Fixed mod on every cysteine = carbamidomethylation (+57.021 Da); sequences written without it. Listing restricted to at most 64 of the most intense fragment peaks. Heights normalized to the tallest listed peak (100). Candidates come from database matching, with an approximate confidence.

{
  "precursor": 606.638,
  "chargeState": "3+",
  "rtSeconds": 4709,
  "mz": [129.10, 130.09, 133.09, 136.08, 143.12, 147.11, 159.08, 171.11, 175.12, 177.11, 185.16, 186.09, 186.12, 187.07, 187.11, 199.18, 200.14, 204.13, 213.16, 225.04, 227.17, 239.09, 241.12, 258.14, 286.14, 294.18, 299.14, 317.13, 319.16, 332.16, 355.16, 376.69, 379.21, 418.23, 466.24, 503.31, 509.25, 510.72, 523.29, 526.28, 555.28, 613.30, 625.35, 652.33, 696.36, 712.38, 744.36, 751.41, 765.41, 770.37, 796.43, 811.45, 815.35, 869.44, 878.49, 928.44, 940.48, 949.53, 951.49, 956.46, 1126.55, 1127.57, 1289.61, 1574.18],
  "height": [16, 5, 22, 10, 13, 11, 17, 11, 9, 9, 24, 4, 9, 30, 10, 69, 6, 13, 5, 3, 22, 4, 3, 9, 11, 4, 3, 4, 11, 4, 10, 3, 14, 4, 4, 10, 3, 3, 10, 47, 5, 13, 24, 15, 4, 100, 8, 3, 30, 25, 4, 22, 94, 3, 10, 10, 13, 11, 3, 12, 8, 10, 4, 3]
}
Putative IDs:
1. LVNAMYGICGALHGVDK - confident
Modifications: only the fixed ones; Theoretical neutral mass: 1816.8964 Da; Share of listed intensity explained: 20%; Bond coverage: 8 of 16; Protein: Ubiquitin fusion degradation protein 4 (UFD4, P33202); Location: 364-380
Fragment assignments: 147.11 (y1), 418.23 (y4), 555.28 (y5), 796.43 (y8), 956.46 (y9), 1126.55 (y11), 1289.61 (y12), 213.16 (b2), 129.10 (y1-H2O), 130.09 (y1-NH3), 526.28 (y10-H2O(2+)), 770.37 (b15-NH3(2+)), 185.16 (a2), 136.08 (Imm-Y)

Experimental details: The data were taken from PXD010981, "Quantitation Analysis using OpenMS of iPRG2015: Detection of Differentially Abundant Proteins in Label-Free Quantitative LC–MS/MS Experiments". The sample analysed here came from Saccharomyces cerevisiae. Conditions of this sample: strain: S288c (ATCC 204508); material: tryptic digest of whole cells with spiked-in protein digests; spike-in mixture: sample 1. Peptides were produced with trypsin as the protease. MS/MS on Q Exactive, fragmentation by HCD.